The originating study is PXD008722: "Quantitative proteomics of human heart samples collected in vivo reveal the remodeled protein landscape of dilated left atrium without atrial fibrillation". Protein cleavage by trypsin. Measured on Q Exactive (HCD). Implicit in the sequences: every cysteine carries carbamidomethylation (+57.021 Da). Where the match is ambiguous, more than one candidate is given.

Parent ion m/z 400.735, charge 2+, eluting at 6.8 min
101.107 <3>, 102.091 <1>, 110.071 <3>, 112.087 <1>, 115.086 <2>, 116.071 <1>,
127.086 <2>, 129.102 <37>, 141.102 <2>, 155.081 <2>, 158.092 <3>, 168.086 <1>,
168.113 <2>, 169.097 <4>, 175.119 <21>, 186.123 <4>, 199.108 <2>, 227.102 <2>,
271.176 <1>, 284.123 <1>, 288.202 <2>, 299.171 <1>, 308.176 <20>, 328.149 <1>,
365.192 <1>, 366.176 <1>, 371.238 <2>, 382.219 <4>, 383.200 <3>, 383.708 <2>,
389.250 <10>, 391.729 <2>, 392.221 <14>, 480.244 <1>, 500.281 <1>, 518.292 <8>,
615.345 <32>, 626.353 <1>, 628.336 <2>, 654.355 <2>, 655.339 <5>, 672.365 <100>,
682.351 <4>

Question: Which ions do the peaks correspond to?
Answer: 101.107 -> a1; 112.087 -> immonium R-17; 127.086 -> internal-GP-28; 155.081 -> internal-GP; 158.092 -> y1-17; 168.113 -> b2-18; 169.097 -> b2-17; 175.119 -> y1; 186.123 -> b2; 199.108 -> internal-PE-28; 227.102 -> internal-PE; 271.176 -> y2-17; 284.123 -> internal-GPE; 288.202 -> y2; 299.171 -> y5-18^2; 308.176 -> y5^2; 328.149 -> internal-PET; 371.238 -> y3-18; 389.250 -> y3; 391.729 -> precursor-18^2; 392.221 -> precursor-17^2; 500.281 -> y4-18; 518.292 -> y4; 615.345 -> y5; 626.353 -> b6; 654.355 -> y6-18; 655.339 -> y6-17; 672.365 -> y6

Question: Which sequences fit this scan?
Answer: KGPETLR [99%]

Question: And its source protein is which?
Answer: Isoform 5 of Obscurin (OBSCN, Q5VST9-6), residues 3923 to 3929; it is shared, with other genes numbering 1.